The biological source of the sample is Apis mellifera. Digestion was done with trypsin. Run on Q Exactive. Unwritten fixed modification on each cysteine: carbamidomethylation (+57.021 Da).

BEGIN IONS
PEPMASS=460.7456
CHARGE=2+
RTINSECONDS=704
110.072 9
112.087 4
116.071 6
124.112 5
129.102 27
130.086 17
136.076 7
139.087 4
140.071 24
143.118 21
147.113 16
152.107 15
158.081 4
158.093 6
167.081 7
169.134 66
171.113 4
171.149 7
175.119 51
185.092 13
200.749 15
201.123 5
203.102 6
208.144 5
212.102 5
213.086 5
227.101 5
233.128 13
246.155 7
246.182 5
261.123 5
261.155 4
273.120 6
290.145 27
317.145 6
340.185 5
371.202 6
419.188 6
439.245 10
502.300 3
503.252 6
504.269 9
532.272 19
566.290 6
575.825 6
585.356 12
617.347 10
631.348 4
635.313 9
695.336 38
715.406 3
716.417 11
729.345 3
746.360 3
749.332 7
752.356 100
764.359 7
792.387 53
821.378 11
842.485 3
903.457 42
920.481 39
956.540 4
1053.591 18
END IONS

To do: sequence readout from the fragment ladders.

Neutral precursor mass: 919.477 Da, from m/z 460.7456 at charge 2+.

y ladder, read from the C-terminal end, beginning with water plus a proton (19.018):
y1 175.119: +156.101 = R
y2 290.145: +115.026 = D
y4 566.290: +276.145 = a gap consistent with L/I + Y
y5 695.336: +129.046 = E
y6 792.387: +97.051 = P
Gap between the last y ion and the whole peptide (MH+): 128.10 = K

Series: b; read from: N-terminus; start: a proton (1.007):
b(n) 631.348: +630.341 = an unresolved gap
b(n) 746.360: +115.012 = D
MH+ minus water minus the last b ion: 156.11 = R

Combined: KPE[276.145 Da]DR. These steps give only the mass of each gap.

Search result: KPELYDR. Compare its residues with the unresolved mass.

LY weighs 276.147, for the gap of 276.145.
Total: 919.476 Da calculated, 919.477 Da from the precursor.

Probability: 0.99
Assignments:
y6: 792.387
y1: 175.119
p: 920.481
y5: 695.336
y2: 290.145
Y immonium: 136.076
y2-NH3: 273.120
int. PELY: 503.252
y1-NH3: 158.093
y4: 566.290
int. PEL: 340.185
b2-H2O: 208.144
R-NH3 immonium: 112.087
b5: 631.348
b6: 746.360
b6-NH3: 729.345